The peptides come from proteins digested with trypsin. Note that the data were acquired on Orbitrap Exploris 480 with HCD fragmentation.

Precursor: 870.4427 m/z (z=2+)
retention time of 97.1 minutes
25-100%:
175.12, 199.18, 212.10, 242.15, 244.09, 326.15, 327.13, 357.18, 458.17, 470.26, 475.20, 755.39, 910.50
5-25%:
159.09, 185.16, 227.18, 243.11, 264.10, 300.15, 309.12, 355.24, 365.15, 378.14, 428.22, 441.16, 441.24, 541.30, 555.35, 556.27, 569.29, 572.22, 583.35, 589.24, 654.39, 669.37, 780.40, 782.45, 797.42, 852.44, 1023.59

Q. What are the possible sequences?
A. ILQDIAQQLQNPNNM
Confidence: very strong, 99%

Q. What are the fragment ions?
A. 199.18 is a2 | 212.10 is NP internal | 227.18 is b2 | 242.15 is LQ internal | 243.11 is QN internal | 244.09 is QD internal | 264.10 is y2 | 300.15 is DIA internal | 326.15 is NPN internal | 355.24 is b3 | 357.18 is LQD internal | 378.14 is y3 | 428.22 is QDIA internal | 441.24 is IAQQ internal | 458.17 is y4-17 | 470.26 is b4 | 475.20 is y4 | 555.35 is a5 | 572.22 is y5-17 | 583.35 is b5 | 589.24 is y5 | 654.39 is b6 | 782.45 is b7 | 910.50 is b8 | 1023.59 is b9

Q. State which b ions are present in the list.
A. b2, b3, b4, b5, b6, b7, b8 and b9.

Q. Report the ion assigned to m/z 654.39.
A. The peak at m/z 654.39 is the ion b6, which here means the first 6 residues (ILQDIA), charge 1+.

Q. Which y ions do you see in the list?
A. y2, y3, y4 and y5.

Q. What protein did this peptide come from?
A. Vitellogenin (VG, Q27309), residues 438 to 452 (other genes whose proteins hold it: 1).